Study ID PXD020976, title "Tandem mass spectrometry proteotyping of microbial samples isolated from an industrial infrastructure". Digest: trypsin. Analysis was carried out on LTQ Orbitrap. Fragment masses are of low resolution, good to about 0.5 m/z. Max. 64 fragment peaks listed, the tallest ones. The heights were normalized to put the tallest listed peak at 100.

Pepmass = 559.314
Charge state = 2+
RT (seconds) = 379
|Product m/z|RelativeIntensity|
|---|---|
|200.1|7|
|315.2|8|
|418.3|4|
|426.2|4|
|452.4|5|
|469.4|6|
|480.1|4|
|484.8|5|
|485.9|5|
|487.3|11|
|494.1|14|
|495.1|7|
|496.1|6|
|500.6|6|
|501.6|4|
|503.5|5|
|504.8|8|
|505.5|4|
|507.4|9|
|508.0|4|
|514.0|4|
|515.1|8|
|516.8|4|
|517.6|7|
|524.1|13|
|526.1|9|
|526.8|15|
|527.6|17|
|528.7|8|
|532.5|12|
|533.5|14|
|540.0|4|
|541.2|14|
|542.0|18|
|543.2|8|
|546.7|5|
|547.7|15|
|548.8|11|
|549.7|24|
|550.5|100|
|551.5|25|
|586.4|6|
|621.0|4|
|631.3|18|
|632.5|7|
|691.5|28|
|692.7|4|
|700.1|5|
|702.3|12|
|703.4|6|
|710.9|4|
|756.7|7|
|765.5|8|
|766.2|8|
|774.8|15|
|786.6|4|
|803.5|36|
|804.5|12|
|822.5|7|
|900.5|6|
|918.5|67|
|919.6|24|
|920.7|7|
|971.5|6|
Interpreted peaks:
  418.3 y4
  532.5 y5
  631.3 y6
  702.3 y7
  803.5 y8
  918.5 y9
  524.1 y10^2+
  200.1 b2
  315.2 b3
  487.3 b5
  586.4 b6
  971.5 b10
  900.5 y9-H2O
  469.4 b5-H2O
  550.5 p-H2O^2+
  632.5 y6 isotope
  703.4 y7 isotope
  804.5 y8 isotope
  919.6 y9 isotope
Candidates, best first:
1) AKDTAVNGLTK: firm, 99%
PTMs: none | Chemical formula: C47H84N14O17 | Calculated mass: 1116.6139 Da | Share of listed intensity explained: 47% | Backbone bonds with an ion: 8 of 10 | Precursor neutral mass: 1116.613 Da | Order taken from the database: G8-T10